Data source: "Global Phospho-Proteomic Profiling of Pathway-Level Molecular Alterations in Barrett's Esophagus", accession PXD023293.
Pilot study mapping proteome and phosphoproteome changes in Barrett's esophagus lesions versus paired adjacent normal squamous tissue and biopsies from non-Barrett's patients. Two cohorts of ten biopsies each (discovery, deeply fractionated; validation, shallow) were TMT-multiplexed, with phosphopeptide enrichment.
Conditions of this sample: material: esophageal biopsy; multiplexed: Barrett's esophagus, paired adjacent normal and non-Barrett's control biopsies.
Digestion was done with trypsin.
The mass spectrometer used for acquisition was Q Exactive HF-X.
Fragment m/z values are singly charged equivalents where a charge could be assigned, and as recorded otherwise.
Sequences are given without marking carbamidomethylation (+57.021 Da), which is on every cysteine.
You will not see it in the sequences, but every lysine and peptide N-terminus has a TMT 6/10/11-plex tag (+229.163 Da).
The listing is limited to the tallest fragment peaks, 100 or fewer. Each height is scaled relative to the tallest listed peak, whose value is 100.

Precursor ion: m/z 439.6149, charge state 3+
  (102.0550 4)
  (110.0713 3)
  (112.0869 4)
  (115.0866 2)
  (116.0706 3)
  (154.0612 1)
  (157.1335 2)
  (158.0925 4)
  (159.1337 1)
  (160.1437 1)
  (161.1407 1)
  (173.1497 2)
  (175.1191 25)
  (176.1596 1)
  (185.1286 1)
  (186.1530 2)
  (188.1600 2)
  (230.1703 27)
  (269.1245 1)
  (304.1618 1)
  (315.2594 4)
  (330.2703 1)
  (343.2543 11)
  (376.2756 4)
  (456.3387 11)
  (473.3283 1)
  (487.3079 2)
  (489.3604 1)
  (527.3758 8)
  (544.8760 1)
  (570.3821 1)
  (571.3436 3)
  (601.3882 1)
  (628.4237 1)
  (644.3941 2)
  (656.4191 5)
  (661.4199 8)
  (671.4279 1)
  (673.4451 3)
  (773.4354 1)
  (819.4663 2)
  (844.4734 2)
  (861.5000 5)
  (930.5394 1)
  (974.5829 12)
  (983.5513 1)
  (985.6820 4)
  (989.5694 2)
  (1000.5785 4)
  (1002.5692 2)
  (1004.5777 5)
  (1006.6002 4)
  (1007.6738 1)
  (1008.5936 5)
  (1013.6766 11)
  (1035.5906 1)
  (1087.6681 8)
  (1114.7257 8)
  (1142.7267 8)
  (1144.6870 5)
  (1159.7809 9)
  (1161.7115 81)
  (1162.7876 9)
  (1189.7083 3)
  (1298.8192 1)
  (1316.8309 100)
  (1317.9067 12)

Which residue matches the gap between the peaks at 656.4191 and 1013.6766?
gap=357.2575; residue=lysine (K) with a TMT 6/10/11-plex tag; residue mass=357.2579

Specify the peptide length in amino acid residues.
7 residues in total.

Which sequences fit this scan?
LLAEKER
Certainty: 0.99

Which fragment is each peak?
102.0550 imm. E; 112.0869 imm. R-NH3; 158.0925 y1-NH3; 175.1191 y1; 230.1703 intact tag; 304.1618 y2; 315.2594 a1; 343.2543 b1; 456.3387 b2; 527.3758 b3; 628.4237 a4; 644.3941 y3-NH3; 656.4191 b4; 661.4199 y3; 671.4279 int. LAEK; 773.4354 y4-NH3; 844.4734 y5-NH3; 861.5000 y5; 974.5829 y6; 985.6820 a5; 1013.6766 b5; 1114.7257 a6; 1142.7267 b6; 1316.8309 precursor

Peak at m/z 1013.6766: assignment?
Ion b5 is the peak at m/z 1013.6766: the first 5 residues (LLAEK), charge 1+.

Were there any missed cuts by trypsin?
The count is 1, after K5.